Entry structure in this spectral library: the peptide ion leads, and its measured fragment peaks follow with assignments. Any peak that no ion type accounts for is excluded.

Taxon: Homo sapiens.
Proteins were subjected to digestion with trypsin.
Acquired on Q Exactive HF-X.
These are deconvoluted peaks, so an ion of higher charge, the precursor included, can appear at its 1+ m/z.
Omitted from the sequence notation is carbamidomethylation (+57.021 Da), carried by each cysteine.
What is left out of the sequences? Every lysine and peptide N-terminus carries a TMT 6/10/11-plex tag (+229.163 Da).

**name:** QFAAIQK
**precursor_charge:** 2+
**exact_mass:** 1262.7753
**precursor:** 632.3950
#M/Z  I(rel)  ion
120.081  12  imm F
230.170  100  tag ion
330.233  15  a1
358.229  35  b1
376.275  36  y1
477.302  6  a2
504.335  22  y2
505.298  16  b2
576.334  19  b3
617.420  11  y3
647.371  14  b4
688.456  13  y4
END
Assignment confidence: firm